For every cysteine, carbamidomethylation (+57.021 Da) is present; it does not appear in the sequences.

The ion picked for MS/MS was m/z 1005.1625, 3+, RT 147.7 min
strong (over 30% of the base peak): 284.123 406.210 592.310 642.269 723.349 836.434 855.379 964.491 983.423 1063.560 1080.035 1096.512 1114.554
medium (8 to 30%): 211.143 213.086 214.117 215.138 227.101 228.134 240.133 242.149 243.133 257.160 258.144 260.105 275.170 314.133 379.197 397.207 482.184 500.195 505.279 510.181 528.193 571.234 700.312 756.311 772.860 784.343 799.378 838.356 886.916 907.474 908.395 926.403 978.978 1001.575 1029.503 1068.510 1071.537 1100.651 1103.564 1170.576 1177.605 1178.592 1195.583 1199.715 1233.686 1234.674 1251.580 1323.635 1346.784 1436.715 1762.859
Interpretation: NVPDASEAAPPTTPESSEGIVGALMSVMQK
Confidence: 0.90
Chemical formula: C127H209N33O47S2; Calculated mass: 3012.4420 Da; Mass error: +7.8 ppm; Backbone bonds with an ion: 13 of 29; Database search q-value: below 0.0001; Protein's organism: Sparus aurata; Order not shown by the fragments: N1-V2, P3-A8, P10-T13, P14-I20, Q29-K30
Fragment ions: 213.09 (PD internal); 214.12 (b2); 227.10 (PE internal); 228.13 (VGA internal); 240.13 (AAP internal); 242.15 (GAL internal); 257.16 (y2-18); 258.14 (y2-17); 260.11 (MQ internal); 275.17 (y2); 284.12 (PDA internal); 314.13 (PES internal); 397.21 (PPTT internal); 406.21 (y3); 500.20 (PDASE internal); 505.28 (y4); 571.23 (PDASEA internal); 592.31 (y5); 723.35 (y6); 784.34 (b8); 836.43 (y7); 838.36 (b9-17); 855.38 (b9); 907.47 (y8); 964.49 (y9); 1063.56 (y10); 1080.04 (y21^2); 1251.58 (b13); 1762.86 (y17)

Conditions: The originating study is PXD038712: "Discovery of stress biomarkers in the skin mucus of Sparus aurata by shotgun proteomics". The sample derives from Sparus aurata. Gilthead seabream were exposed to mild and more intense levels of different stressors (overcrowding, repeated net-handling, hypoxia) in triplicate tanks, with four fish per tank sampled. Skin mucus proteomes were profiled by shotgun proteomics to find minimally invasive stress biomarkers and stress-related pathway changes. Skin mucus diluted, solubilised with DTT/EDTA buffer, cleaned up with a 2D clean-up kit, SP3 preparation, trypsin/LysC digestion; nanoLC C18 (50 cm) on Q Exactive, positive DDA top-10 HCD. Experimental condition: material: skin mucus; treatment: hypoxia. Digested with trypsin. The instrument was Q Exactive.